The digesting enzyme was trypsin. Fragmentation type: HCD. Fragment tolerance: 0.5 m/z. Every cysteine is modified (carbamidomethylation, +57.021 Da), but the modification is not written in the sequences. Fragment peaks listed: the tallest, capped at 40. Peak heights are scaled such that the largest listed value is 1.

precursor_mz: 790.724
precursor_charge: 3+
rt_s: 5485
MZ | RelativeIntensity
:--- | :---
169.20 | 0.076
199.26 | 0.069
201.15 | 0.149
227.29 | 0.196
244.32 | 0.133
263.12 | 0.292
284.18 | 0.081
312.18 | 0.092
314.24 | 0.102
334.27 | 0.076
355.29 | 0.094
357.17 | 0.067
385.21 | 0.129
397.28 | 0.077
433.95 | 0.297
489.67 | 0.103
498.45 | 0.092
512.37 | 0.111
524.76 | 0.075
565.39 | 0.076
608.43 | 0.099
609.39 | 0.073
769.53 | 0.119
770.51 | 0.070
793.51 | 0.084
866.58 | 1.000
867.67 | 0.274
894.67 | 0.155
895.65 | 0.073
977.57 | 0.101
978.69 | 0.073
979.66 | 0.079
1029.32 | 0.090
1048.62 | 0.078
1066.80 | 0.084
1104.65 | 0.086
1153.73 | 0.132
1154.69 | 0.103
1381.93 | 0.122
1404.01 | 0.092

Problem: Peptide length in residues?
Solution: It has 23 residues.

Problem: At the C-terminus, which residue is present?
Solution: R = arginine.

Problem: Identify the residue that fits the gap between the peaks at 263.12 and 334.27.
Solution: The gap equals 71.15 and corresponds to alanine (A), which has a residue mass of 71.04.

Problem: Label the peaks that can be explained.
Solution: 512.37 = y4, 769.53 = y7, 866.58 = y8, 433.95 = y8^2+, 979.66 = y9, 1066.80 = y10, 1153.73 = y11, 1381.93 = y13, 263.12 = b2, 334.27 = b3, 565.39 = b6, 1104.65 = b11, 244.32 = y2-H2O, 1048.62 = y10-H2O, 894.67 = y17-H2O^2+, 770.51 = y7 13C, 867.67 = y8 13C, 1154.69 = y11 13C

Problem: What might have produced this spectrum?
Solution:
1. FDASSGPVDIDLSSLPGAEHISR (confidence 0.99)

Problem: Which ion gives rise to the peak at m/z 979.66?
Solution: The peak at m/z 979.66 is y9: the last 9 residues (LPGAEHISR), charge 1+.

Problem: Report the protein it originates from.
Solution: FraH-related protein (DR_A0333, Q9RYH9), residues 231 to 253.

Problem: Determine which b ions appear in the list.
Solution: b2, b3, b6 and b11.

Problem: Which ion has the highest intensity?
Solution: You are looking at y8 at m/z 866.58, which corresponds to the last 8 residues (PGAEHISR), charge 1+.